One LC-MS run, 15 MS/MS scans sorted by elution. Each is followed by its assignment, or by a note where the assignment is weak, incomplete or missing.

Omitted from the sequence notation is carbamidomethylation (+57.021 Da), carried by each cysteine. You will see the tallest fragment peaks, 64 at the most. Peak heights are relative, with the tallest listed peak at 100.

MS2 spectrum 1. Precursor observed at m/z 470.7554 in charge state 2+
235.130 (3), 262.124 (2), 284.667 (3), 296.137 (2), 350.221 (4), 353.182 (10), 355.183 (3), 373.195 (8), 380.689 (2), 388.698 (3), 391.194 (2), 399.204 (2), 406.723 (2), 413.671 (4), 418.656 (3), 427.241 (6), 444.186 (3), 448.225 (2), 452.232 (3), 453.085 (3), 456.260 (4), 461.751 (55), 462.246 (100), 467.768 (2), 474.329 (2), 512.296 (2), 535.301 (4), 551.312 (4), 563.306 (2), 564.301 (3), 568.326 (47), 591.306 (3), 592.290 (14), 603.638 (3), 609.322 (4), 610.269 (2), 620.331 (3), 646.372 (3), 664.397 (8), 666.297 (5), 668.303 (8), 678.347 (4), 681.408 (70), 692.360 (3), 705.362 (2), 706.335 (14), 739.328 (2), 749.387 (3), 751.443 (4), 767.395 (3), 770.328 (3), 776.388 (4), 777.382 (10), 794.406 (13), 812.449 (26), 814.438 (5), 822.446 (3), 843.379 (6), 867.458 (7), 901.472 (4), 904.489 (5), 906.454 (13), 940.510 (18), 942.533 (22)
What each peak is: y(4)++ (235.130), y(5) +V (568.326), y(5)++ (284.667), y(6) +L (681.408), y(7) +M (812.449), y(7)++ (406.723), b(3) +QML (373.195), b(5) +VH (609.322), b(7) +NA (794.406), y(4)-NH3 (452.232), b(3)-H2O (355.183), b(5)-H2O (591.306), b(5)-NH3 (592.290), b(6)-H2O (705.362), b(6)-NH3 (706.335), b(6)-H2O++ (353.182), b(7)-H2O (776.388), b(7)-NH3 (777.382), b(7)-H2O++ (388.698), p-H2O++ (461.751), p-NH3++ (462.246), p (940.510), int LVH (350.221)
First choice: QMLVHNAK (prob. 99%)
Modifications: none
Bond coverage: 6 of 7
Measured neutral mass: 939.496 Da

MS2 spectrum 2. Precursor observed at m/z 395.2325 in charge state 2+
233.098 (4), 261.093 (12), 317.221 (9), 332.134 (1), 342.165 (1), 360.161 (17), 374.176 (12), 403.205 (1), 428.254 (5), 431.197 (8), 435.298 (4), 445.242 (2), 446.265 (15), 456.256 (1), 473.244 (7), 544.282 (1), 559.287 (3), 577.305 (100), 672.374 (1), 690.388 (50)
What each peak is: y(3) +VAK (317.221), y(4) +E (446.265), y(5) +M (577.305), y(6) +I (690.388), b(4) (473.244), y(4)-H2O (428.254), y(5)-H2O (559.287), y(6)-H2O (672.374), int ME-CO (233.098), int ME (261.093), int MEV (360.161), int IME (374.176), int MEVA (431.197)
First choice: VIMEVAK (prob. 99%)
Modifications: none
Bond coverage: 4 of 6
Measured neutral mass: 788.450 Da

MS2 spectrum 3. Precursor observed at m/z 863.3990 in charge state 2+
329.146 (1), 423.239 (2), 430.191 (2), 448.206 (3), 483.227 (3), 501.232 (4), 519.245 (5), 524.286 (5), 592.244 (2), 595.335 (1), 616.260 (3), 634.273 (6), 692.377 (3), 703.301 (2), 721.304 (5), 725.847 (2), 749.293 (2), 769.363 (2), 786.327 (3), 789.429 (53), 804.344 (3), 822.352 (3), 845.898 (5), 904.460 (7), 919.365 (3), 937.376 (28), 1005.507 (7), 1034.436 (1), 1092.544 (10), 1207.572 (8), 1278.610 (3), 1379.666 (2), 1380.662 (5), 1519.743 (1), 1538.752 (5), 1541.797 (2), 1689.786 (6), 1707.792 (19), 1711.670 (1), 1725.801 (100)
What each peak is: y(3) +TFR (423.239), y(4) +T (524.286), y(6) +PA (692.377), y(7) +P (789.429), y(8) +D (904.460), y(9) +T (1005.507), y(10) +S (1092.544), y(11) +D (1207.572), y(12) +A (1278.610), y(13) +T (1379.666), y(14)++ +A (725.847), y(15)++ +S (769.363), b(5) (448.206), b(6) +A (519.245), b(7) +D (634.273), b(8) +S (721.304), b(9) +T (822.352), b(10) +D (937.376), b(11) +P (1034.436), b(4)-H2O (329.146), b(5)-H2O (430.191), b(6)-H2O (501.232), b(7)-H2O (616.260), b(8)-H2O (703.301), b(9)-H2O (804.344), b(10)-H2O (919.365), p (1725.801)
First choice: STSATADSTDPPATTFR (prob. 99%)
Modifications: none
Bond coverage: 12 of 16
Measured neutral mass: 1724.783 Da

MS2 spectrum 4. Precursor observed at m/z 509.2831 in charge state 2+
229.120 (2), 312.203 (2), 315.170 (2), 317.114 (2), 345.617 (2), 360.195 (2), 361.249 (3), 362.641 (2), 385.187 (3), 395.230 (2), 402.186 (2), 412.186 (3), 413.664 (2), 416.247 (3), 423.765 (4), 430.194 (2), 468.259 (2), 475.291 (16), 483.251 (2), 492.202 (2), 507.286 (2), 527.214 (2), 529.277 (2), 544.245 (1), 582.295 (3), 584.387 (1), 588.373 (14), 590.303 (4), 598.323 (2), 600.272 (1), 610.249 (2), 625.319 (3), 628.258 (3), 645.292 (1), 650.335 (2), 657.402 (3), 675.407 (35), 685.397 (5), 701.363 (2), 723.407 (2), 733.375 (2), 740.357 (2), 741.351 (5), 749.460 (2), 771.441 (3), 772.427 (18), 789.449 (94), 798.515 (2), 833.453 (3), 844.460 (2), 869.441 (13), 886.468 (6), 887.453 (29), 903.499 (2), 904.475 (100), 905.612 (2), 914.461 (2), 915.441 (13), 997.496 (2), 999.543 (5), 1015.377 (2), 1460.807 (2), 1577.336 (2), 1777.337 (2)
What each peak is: y(3) +TLK (361.249), y(4) +N (475.291), y(5) +L (588.373), y(6) +S (675.407), y(7) +N (789.449), y(7)++ (395.230), y(8) +D (904.475), b(2) +LD (229.120), b(4) +NS (430.194), y(6)-H2O (657.402), y(7)-H2O (771.441), y(7)-NH3 (772.427), y(8)-H2O (886.468), y(8)-NH3 (887.453), b(4)-H2O (412.186), b(7)-H2O (740.357), b(7)-NH3 (741.351), a(3) (315.170)
First choice: LDNSLNTLK (prob. 99%)
Modifications: none
Bond coverage: 6 of 8
Measured neutral mass: 1016.552 Da

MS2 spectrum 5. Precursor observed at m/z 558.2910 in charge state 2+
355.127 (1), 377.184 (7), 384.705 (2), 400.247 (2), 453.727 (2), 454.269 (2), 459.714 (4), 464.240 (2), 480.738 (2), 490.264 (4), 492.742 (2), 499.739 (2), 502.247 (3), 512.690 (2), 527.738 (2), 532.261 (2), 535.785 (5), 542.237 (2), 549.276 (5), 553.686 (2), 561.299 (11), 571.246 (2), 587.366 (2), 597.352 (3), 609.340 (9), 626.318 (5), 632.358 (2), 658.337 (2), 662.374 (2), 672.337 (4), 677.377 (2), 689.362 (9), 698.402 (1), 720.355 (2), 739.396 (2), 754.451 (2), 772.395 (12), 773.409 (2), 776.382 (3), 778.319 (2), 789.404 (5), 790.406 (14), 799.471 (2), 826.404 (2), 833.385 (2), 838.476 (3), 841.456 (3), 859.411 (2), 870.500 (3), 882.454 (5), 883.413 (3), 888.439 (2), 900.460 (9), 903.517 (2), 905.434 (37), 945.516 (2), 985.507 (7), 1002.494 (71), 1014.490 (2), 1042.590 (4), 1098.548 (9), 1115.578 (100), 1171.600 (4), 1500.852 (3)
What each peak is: y(3) +SDR (377.184), y(4) +L (490.264), y(5) +A (561.299), y(6) +Q (689.362), y(7) +T (790.406), y(8) +D (905.434), y(9) +P (1002.494), b(6) (626.318), b(7) +L (739.396), y(6)-NH3 (672.337), y(7)-H2O (772.395), y(9)-H2O++ (492.742), p-H2O++ (549.276), p (1115.578)
First choice: LPDTQALSDR (prob. 99%)
Modifications: none
Bond coverage: 7 of 9
Measured neutral mass: 1114.567 Da

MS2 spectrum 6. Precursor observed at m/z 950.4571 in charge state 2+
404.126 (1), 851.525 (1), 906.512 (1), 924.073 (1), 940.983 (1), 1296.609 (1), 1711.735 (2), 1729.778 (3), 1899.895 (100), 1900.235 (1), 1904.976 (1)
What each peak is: y(13) (1729.778), p (1899.895)
First choice: AVQFCNEYLEEQNKK (prob. 60%)
Measured neutral mass: 1898.900 Da

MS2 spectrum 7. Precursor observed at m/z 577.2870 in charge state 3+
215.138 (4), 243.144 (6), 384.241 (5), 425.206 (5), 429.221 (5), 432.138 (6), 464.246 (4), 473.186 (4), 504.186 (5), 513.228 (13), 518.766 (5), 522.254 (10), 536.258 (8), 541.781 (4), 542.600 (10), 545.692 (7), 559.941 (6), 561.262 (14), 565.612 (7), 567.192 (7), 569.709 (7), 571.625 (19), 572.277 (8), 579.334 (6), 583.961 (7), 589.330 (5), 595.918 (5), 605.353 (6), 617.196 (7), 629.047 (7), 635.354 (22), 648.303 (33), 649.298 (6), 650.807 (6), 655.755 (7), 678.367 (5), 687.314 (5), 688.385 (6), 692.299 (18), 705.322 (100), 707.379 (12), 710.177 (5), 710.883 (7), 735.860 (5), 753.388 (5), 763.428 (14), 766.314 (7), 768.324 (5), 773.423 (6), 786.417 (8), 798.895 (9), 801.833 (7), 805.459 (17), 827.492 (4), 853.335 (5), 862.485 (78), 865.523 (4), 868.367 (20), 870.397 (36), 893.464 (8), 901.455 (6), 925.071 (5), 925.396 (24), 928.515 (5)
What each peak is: y(5) (561.262), y(6) +S (648.303), y(7) +G (705.322), y(8) +Y (868.367), y(9) +G (925.396), b(6) (635.354), b(8) +AV (805.459), b(9) +G (862.485), b(11)++ +YG (541.781), y(7)-H2O (687.314), b(7)-H2O (688.385)
First choice: LDHGVLAVGYGSDNGQK (prob. 90%)
Modifications: none
Bond coverage: 6 of 16
Measured neutral mass: 1728.839 Da

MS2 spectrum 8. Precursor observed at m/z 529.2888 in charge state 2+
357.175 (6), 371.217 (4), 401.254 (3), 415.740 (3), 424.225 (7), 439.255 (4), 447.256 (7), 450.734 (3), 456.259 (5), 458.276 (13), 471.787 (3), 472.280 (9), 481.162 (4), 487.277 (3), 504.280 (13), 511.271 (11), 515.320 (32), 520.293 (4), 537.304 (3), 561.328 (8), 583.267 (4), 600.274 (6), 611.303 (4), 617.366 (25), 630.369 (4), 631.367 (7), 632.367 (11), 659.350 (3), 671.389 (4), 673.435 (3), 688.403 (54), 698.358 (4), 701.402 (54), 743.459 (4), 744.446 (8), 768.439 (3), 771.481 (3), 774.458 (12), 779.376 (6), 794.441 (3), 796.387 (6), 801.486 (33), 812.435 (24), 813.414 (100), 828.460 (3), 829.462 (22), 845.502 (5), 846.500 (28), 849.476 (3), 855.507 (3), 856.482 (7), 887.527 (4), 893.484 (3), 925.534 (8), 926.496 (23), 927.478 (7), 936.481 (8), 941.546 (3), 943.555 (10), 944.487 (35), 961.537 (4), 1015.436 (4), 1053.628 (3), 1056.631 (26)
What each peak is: y(5) (515.320), y(6) +W (701.402), y(7) +Q (829.462), y(8) +D (944.487), b(3) +LDQ (357.175), b(5) +WG (600.274), y(7)-NH3 (812.435), b(7)-H2O (796.387)
First choice: LDQWGITPK (prob. 99%)
Modifications: none
Bond coverage: 5 of 8
Measured neutral mass: 1056.563 Da

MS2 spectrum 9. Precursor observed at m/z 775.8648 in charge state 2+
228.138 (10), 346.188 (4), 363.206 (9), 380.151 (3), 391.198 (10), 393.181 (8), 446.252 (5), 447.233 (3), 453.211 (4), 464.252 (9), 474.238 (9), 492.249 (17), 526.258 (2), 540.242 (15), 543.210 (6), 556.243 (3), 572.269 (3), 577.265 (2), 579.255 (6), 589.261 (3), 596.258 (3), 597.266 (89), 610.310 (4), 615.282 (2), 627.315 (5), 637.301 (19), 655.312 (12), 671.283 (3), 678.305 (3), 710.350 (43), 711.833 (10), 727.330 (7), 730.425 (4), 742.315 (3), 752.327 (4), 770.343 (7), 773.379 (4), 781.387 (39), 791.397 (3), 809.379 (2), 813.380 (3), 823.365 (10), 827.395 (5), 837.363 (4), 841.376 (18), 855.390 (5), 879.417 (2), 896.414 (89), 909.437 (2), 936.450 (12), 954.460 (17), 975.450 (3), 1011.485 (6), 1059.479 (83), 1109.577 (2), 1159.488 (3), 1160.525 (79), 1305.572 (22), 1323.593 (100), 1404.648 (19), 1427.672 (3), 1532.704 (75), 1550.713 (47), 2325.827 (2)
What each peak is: y(3) +YDR (453.211), y(4) +S (540.242), y(5) +G (597.266), y(6) +I (710.350), y(7) +A (781.387), y(8) +D (896.414), y(9) +Y (1059.479), y(10) +T (1160.525), y(11) +Y (1323.593), y(12)++ +V (711.833), b(3) +GAV (228.138), b(4) +Y (391.198), b(5) +T (492.249), b(6) +Y (655.312), b(7) +D (770.343), b(8) +A (841.376), b(9) +I (954.460), b(10) +G (1011.485), y(5)-H2O (579.255), y(11)-H2O (1305.572), y(12)-H2O (1404.648), b(5)-H2O (474.238), b(6)-H2O (637.301), b(7)-H2O (752.327), b(8)-H2O (823.365), b(9)-H2O (936.450), a(4) (363.206), a(5) (464.252), a(6) (627.315), a(8) (813.380), p (1550.713), int YTYD (543.210)
First choice: GAVYTYDAIGSYDR (prob. 99%)
Modifications: none
Bond coverage: 10 of 13
Measured neutral mass: 1549.715 Da

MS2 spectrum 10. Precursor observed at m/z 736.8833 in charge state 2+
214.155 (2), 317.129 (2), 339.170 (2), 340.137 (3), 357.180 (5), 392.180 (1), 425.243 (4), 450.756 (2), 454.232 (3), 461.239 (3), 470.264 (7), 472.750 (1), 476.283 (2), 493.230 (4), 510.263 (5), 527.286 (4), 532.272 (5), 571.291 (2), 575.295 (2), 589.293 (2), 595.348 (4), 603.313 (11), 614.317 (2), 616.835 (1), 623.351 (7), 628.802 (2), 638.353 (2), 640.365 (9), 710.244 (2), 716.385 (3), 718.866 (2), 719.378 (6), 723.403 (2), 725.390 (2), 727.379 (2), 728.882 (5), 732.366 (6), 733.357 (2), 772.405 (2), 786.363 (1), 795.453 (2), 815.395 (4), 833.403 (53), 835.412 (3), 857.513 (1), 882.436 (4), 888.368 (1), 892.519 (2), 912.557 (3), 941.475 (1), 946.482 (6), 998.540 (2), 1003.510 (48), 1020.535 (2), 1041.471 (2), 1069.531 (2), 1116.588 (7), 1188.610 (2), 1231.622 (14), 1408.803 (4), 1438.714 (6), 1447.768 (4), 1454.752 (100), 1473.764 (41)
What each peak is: y(4) (461.239), y(5) +A (532.272), y(6) +A (603.313), y(7) +E (732.366), y(8) +T (833.403), y(9) +I (946.482), y(10) +G (1003.510), y(11) +I (1116.588), y(12) +D (1231.622), b(3) +QID (357.180), b(4) +I (470.264), b(5) +G (527.286), b(6) +I (640.365), y(8)-H2O (815.395), b(3)-H2O (339.170), b(5)-NH3 (510.263), b(6)-NH3 (623.351), b(7)-H2O (723.403), a(2) (214.155)
First choice: QIDIGITEAANEAK (prob. 99%)
Modifications: none
Bond coverage: 9 of 13
Measured neutral mass: 1471.752 Da

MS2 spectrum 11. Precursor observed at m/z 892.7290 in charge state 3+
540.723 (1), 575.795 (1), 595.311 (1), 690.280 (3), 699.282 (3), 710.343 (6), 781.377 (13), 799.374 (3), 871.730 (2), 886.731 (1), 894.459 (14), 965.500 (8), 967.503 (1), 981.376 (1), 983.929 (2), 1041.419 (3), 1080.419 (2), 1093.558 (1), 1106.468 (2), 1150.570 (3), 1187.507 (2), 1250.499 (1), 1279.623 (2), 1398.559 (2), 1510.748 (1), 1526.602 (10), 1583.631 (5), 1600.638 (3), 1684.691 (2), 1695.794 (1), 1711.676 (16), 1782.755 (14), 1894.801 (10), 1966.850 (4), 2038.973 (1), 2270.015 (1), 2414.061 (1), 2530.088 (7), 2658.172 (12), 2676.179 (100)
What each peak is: y(5) (595.311), y(6) +D (710.343), y(7) +A (781.377), y(8) +L (894.459), y(9) +A (965.500), y(10) +Q (1093.558), y(11) +G (1150.570), y(11)++ (575.795), y(12) +E (1279.623), y(16) (1695.794), b(8) (981.376), b(9)++ +V (540.723), b(12)++ +STE (699.282), b(13) +E (1526.602), b(14) +G (1583.631), b(15) +Q (1711.676), b(16) +A (1782.755), b(18) +LA (1966.850), b(18)++ (983.929), b(21)++ +DEY (1187.507), b(23) +GV (2530.088), b(11)-H2O (1250.499), b(12)-H2O++ (690.280), p-H2O+++ (886.731), p (2676.179)
First choice: CDM(ox)TDDKVVSTEEGQALADEYGVK (prob. 99%)
Modifications: oxidation on M3
Bond coverage: 12 of 23
Measured neutral mass: 2675.165 Da

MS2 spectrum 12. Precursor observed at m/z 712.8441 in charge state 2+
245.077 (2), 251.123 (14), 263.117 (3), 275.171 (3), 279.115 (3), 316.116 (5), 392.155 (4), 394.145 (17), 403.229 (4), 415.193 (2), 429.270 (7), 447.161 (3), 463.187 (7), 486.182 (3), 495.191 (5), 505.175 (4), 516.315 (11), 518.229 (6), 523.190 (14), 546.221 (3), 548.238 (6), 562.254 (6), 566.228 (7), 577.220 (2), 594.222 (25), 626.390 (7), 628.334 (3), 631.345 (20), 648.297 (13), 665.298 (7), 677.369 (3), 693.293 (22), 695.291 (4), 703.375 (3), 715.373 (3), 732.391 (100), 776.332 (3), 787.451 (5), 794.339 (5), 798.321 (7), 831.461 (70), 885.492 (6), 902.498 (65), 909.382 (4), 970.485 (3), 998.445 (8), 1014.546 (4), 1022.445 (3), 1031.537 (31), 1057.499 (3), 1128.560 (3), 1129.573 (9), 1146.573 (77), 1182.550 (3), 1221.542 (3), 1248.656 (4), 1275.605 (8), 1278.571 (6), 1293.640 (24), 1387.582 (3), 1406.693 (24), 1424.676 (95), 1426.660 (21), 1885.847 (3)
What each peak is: y(3) +AGK (275.171), y(4) +Q (403.229), y(5) +L (516.315), y(6) +D (631.345), y(7) +T (732.391), y(8) +V (831.461), y(9) +A (902.498), y(10) +E (1031.537), y(11) +D (1146.573), y(12) +F (1293.640), b(2) +MF (279.115), b(3) +D (394.145), b(4) +E (523.190), b(5) +A (594.222), b(6) +V (693.293), b(7) +T (794.339), b(8) +D (909.382), b(9) +L (1022.445), b(11) +QA (1221.542), b(12) +G (1278.571), y(7)-NH3 (715.373), y(11)-H2O (1128.560), y(12)-H2O (1275.605), b(4)-H2O (505.175), b(7)-H2O (776.332), a(2) (251.123), a(4) (495.191), a(5) (566.228), a(6) (665.298), p (1424.676), int DE (245.077), int DEA (316.116), int FDEA (463.187)
First choice: MFDEAVTDLQAGK (prob. 99%)
Modifications: none
Bond coverage: 12 of 12
Measured neutral mass: 1423.674 Da

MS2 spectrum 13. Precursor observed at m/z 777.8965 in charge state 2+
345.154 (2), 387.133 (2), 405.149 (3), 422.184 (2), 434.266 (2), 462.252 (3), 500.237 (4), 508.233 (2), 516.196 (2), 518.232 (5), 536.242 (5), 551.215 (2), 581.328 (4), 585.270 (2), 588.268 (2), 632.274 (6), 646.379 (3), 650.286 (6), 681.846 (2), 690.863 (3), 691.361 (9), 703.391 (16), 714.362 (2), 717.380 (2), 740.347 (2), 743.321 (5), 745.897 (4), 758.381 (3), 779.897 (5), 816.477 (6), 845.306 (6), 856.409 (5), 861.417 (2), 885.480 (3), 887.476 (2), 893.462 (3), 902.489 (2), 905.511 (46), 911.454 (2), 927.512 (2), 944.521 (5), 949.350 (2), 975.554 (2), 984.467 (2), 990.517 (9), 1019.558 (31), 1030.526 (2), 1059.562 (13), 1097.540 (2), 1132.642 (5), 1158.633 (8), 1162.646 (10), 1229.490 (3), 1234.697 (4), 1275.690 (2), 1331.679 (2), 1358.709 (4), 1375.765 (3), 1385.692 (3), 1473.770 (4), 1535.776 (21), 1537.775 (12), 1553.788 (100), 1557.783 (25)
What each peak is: y(4) (434.266), y(5) +F (581.328), y(8) +PNI (905.511), y(9) +N (1019.558), y(10) +L (1132.642), y(12)++ +M(ox)T (690.863), b(5) (536.242), b(6) +N (650.286), b(4)-H2O (405.149), b(5)-H2O (518.232), b(6)-H2O (632.274), p-CH4SO++ (745.897)
First choice: SSM(ox)TLNPNIFSSLK (prob. 90%)
Modifications: oxidation on M3
Bond coverage: 6 of 13
Measured neutral mass: 1553.778 Da

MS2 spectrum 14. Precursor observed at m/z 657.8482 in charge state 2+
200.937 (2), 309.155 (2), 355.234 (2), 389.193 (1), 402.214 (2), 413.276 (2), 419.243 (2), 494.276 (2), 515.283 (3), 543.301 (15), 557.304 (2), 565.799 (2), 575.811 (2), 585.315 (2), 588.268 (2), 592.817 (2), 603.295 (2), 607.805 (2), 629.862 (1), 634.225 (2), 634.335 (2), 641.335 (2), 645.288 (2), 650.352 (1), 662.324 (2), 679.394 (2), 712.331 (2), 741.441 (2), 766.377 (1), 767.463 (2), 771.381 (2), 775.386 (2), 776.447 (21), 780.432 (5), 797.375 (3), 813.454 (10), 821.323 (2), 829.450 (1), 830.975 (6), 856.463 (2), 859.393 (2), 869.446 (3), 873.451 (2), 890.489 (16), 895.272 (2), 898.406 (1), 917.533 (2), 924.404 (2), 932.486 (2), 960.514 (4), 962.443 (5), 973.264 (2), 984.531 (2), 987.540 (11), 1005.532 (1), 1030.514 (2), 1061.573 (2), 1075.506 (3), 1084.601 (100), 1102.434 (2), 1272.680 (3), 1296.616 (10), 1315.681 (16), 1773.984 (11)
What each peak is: y(3) +FPR (419.243), y(5) +FL (679.394), y(6) +P (776.447), y(7) +N (890.489), y(8) +P (987.540), y(8)++ (494.276), y(9) +P (1084.601), y(3)-NH3 (402.214), int PPN (309.155)
First choice: ETPPNPFLFPR (prob. 99%)
Modifications: none
Bond coverage: 6 of 10
Measured neutral mass: 1313.682 Da

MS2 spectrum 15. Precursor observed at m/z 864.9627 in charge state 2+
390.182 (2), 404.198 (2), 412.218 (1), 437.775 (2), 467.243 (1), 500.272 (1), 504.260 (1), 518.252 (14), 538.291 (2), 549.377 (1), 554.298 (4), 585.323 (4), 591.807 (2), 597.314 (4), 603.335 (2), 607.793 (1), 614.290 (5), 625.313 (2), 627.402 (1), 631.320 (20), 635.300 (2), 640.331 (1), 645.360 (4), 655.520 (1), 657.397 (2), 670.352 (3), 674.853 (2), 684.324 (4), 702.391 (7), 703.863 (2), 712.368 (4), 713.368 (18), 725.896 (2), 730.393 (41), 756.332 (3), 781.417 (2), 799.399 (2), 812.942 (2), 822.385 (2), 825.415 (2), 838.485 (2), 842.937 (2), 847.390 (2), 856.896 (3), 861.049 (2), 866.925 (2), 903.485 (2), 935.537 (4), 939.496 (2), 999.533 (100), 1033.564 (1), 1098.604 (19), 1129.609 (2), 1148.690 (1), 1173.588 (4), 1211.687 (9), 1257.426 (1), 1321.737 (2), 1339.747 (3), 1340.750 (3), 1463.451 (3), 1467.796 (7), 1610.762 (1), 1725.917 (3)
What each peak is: y(9) (999.533), y(9)++ (500.272), y(10) +V (1098.604), y(11) +L (1211.687), y(12) +Q (1339.747), y(13) +Q (1467.796), b(3) +NFQ (390.182), b(5) +QL (631.320), b(6) +V (730.393), y(8)-CH4SO (838.485), y(9)-CH4SO (935.537), y(12)-H2O (1321.737), y(13)-NH3++ (725.896), b(5)-NH3 (614.290), b(6)-NH3 (713.368), int FQQ (404.198), y(12) iso1 (1340.750)
First choice: NFQQLVPPM(ox)LEAGIR (prob. 90%)
Modifications: oxidation on M9
Bond coverage: 5 of 14
Measured neutral mass: 1727.911 Da

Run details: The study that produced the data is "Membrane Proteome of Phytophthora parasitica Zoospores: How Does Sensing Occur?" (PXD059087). Material from Phytophthora nicotianae was analysed. Experimental condition: material: zoospore flagella membrane fraction; time: zoospore stage; medium: V8 liquid medium, then 2% water agar for 7 days, zoospores released in water; extract: membrane-enriched (Mem-PER), SDS-PAGE gel band in-gel tryptic digest. Cleaved with trypsin. Instrument = timsTOF Pro.